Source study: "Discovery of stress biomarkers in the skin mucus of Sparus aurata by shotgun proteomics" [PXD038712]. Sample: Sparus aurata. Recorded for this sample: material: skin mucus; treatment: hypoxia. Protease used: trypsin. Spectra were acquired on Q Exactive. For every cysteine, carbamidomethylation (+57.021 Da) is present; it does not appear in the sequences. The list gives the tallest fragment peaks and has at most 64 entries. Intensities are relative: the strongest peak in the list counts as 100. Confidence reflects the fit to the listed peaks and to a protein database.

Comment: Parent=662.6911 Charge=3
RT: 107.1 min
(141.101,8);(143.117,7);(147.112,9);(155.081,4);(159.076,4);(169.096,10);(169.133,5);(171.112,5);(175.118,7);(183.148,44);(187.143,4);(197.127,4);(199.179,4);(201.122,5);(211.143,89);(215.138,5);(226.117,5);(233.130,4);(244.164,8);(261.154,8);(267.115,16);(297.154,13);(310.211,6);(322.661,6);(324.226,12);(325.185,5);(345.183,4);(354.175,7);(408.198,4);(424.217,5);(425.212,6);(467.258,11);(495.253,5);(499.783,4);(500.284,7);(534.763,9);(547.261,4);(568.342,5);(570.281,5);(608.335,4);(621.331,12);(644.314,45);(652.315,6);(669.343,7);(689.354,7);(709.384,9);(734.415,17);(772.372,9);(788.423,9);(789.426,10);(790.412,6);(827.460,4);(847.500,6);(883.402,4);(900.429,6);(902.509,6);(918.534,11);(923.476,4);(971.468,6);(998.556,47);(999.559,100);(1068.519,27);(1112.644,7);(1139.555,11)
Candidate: PAGQLPGLLAPAQQPSGPMR (prob. 0.99)
Mods: none | Precursor error: -0.1 ppm | Intensity explained: 39% | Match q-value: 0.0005 | Protein's organism: Sparus aurata | Observed mass: 1985.051 Da | Order not fixed by the main ion series: P1-A2, P6-G7, S16-M19
Peak labels:
* 175.12 = y1
* 547.26 = y5
* 644.31 = y6
* 322.66 = y6++
* 772.37 = y7
* 900.43 = y8
* 971.47 = y9
* 1068.52 = y10
* 534.76 = y10++
* 1139.56 = y11
* 570.28 = y11++
* 169.10 = b2
* 226.12 = b3
* 354.18 = b4
* 467.26 = b5
* 621.33 = b7
* 734.42 = b8
* 847.50 = b9
* 918.53 = b10
* 883.40 = y8-NH3
* 998.56 = b11-NH3
* 141.10 = a2
* 297.15 = int PAQ
* 425.21 = int PAQQ